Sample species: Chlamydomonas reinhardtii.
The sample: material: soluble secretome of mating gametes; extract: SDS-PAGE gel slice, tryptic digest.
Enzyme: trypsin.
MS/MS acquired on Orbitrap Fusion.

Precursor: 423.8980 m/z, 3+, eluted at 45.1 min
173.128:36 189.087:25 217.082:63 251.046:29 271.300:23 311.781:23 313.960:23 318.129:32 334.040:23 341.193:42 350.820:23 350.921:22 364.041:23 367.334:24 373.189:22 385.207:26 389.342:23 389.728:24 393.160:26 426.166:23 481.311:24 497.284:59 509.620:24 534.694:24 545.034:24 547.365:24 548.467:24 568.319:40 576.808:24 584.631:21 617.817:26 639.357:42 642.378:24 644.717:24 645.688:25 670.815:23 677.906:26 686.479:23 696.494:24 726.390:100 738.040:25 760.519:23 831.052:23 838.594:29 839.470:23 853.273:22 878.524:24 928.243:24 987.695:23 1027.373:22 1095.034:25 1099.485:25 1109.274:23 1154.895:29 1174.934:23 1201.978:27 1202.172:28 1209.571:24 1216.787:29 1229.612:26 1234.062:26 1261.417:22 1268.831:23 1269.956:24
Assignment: LSETLSAAGVGHK [99%]
PTMs: none | Chemical formula: C54H92N16O19 | Precursor mass error: -0.2 ppm | Matched intensity: 19% | From protein: peptidyl-tRNA hydrolase (CHLRE_10g449350v5, A8HZP7) | Order taken from the database: L1-T4, G9-V10, G11-K13
Fragment annotation: a2+ at 173.128, y3+ at 341.193, y5+ at 497.284, y6+ at 568.319, y7+ at 639.357, y8+ at 726.390, y9+ at 839.470